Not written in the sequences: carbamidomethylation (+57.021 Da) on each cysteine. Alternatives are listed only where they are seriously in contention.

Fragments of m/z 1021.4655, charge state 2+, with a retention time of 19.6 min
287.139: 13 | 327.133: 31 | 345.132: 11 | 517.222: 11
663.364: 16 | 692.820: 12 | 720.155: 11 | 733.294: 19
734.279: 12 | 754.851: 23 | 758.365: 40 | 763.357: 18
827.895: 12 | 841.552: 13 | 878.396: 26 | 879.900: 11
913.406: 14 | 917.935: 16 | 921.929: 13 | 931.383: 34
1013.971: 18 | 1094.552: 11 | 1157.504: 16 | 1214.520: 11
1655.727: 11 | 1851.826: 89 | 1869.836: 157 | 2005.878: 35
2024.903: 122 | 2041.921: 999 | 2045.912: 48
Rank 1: EDTCARPTPGAGAQIETNPG
Certainty: 90%
Modifications: only the fixed ones | Elemental formula: C82H132N26O33S | Precursor error: -0.3 ppm | Explained intensity: 77% | Backbone bonds with an ion: 7 of 19 | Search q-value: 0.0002 | From protein: TonB-dependent receptor (CCNA_00210, A0A0H3C4Q2) | Location: 276-295 | Protein's organism: Caulobacter vibrioides
Identified fragments: 287.139 is y3, 517.222 is y5, 733.294 is b6, 754.851 is b15-NH3 2+, 758.365 is y7, 763.357 is b15 2+, 827.895 is b16 2+, 878.396 is b17 2+, 931.383 is b8, 1851.826 is b18-H2O, 1869.836 is b18, 2041.921 is precursor

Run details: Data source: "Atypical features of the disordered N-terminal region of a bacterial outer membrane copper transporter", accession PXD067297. This sample is of Caulobacter vibrioides NA1000 origin. Conditions of this sample: strain: NA1000; medium: PYE. Proteolysis: trypsin. Spectrometer: timsTOF Pro.